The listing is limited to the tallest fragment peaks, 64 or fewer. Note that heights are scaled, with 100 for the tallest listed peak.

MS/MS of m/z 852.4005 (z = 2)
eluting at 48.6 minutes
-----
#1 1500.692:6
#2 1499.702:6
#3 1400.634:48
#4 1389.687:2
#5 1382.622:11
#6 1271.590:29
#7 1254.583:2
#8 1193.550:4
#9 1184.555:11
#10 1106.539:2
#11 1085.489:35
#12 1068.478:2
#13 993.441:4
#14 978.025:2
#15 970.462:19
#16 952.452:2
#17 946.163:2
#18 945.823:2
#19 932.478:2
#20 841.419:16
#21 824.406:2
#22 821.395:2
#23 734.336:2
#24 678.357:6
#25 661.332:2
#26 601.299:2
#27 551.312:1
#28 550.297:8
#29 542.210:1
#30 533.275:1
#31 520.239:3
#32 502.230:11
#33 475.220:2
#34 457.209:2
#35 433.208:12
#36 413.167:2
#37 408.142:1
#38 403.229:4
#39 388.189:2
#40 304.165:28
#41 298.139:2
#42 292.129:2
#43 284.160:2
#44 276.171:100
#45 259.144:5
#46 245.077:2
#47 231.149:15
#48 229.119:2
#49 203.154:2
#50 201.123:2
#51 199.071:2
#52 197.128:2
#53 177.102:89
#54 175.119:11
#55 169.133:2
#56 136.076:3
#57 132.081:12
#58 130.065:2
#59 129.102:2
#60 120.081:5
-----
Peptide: [Carbamidomethyl]-FVESVDEYQFVER
Reliability: 85%
Lower-ranked matches: something unlisted, 15%
Error: +1.5 ppm
Intensity explained: 85%
Bonds covered: 12 of 12
Source protein: Large ribosomal subunit protein mL49 (MRPL49, Q13405)
Position in protein: 38-50
Taxon: Homo sapiens
Order not fixed by the main ion series: none
Peak labels:
- y1, 175.119
- y3, 403.229
- y4, 550.297
- y5, 678.357
- y6, 841.419
- y7, 970.462
- y8, 1085.489
- y9, 1184.555
- y10, 1271.590
- y12, 1499.702
- b2, 304.165
- b3, 433.208
- b4, 520.239
- b6, 734.336
- b11, 1400.634
- y4-NH3, 533.275
- y5-NH3, 661.332
- y7-H2O, 952.452
- b4-H2O, 502.230
- b5-H2O, 601.299
- b11-H2O, 1382.622
- a1, 177.102
- a2, 276.171
- VE-CO internal, 201.123
- VE internal, 229.119
- DE internal, 245.077
- YQ internal, 292.129
- DEY internal, 408.142
- imm. F, 120.081
- imm. Y, 136.076
- y12 isotope, 1500.692

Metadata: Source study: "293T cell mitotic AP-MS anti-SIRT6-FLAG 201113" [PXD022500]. Sample organism: Homo sapiens. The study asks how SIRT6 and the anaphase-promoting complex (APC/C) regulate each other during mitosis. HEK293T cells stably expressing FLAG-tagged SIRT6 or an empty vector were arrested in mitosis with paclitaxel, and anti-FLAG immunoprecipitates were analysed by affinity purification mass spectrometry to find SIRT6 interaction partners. Conditions of this sample: strain: HEK293T; material: cells; treatment: paclitaxel (mitotic arrest); time: mitosis; medium: DMEM with 10% fetal bovine serum; extract: anti-FLAG immunoprecipitation, in-gel digest. Protease: trypsin. Mass spectrometer: Q Exactive HF. Fragmentation method: HCD.